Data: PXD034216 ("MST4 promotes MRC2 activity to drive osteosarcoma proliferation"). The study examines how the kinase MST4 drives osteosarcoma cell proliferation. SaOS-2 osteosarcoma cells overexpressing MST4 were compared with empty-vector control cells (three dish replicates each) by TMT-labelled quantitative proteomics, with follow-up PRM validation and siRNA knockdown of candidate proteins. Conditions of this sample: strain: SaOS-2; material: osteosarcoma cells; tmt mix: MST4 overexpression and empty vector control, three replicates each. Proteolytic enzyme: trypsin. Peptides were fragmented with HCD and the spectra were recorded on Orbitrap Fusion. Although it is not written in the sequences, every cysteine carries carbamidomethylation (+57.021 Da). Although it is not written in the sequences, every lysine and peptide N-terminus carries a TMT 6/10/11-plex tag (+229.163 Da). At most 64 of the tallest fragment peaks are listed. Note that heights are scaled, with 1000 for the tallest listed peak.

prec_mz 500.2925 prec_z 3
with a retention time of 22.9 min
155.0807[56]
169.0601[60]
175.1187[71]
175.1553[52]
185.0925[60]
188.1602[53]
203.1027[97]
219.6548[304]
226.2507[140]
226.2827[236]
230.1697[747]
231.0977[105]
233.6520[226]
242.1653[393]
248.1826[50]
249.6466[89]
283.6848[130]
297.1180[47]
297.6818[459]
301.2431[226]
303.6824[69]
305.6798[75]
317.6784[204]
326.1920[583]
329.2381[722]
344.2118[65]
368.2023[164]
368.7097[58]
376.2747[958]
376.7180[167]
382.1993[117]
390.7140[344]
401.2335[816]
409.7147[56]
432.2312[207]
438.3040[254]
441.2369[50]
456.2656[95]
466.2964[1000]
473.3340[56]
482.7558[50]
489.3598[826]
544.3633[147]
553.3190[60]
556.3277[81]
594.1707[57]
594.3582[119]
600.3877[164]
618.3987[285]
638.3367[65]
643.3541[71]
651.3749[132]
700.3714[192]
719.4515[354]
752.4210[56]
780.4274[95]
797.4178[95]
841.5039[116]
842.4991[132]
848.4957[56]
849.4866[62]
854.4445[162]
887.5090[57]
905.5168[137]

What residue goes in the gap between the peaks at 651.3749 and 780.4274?
The difference is 129.0525, which corresponds to glutamate (E), residue mass 129.0426.

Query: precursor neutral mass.
Neutral mass: 1497.856 Da; formula: (m/z − 1.00728) × 3.

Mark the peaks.
ET-CO internal at 203.10 | intact tag at 230.17 | ET internal at 231.10 | b2++ at 233.65 | b3++ at 297.68 | a1+ at 301.24 | b4-NH3++ at 317.68 | b4++ at 326.19 | b1+ at 329.24 | y1+ at 376.27 | b5-NH3++ at 382.20 | b5++ at 390.71 | b6-H2O++ at 432.23 | a2+ at 438.30 | b6++ at 441.24 | b2+ at 466.30 | y2+ at 489.36 | b3+ at 594.36 | y3-H2O+ at 600.39 | y3+ at 618.40 | b4+ at 651.37 | y4+ at 719.45 | a5+ at 752.42 | b5+ at 780.43 | y5+ at 848.50 | y6-H2O+ at 887.51 | y6+ at 905.52

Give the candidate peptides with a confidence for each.
VHQGETELK, firm, 99%

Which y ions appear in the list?
y1, y2, y3, y4, y5 and y6.

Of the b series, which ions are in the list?
b1, b2, b3, b4, b5 and b6.

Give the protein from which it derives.
Glutamate-rich WD repeat-containing protein 1 (GRWD1, Q9BQ67), residues 410 to 418.